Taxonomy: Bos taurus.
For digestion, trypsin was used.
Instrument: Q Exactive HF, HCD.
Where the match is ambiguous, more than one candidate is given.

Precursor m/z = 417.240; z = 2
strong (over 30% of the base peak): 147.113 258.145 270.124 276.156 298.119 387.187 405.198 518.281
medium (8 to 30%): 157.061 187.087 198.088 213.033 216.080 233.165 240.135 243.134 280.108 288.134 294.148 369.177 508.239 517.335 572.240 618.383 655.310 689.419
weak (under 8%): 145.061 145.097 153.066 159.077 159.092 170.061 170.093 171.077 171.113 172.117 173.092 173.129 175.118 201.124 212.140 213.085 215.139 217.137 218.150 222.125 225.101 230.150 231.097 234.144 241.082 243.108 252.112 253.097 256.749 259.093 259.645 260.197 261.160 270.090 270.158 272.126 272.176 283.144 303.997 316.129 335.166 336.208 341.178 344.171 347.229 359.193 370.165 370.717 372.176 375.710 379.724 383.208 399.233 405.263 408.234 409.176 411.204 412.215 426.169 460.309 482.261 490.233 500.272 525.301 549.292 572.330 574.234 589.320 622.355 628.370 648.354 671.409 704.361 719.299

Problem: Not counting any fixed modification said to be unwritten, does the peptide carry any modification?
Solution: None.

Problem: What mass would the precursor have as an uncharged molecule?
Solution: A neutral mass of 832.465 Da follows from (m/z − 1.00728) × 2.

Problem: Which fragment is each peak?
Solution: b2 145.061; y1 147.113; b3-H2O 198.088; y2 260.197; y7-H2O++ 336.208; y3 347.229; y8-H2O++ 379.724; parent-H2O++ 408.234; y4 460.309; y5 517.335; y6 618.383; y7-H2O 671.409; y7 689.419

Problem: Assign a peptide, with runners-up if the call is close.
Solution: GSATGLSLK
Confidence: almost certain, 99%
Next best: none found

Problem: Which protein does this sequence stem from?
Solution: Alpha-internexin (INA, Q08DH7), residues 439 to 447.

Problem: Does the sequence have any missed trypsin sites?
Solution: The peptide contains none.

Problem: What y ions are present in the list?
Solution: y1, y2, y3, y4, y5, y6 and y7.

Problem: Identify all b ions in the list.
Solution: b2.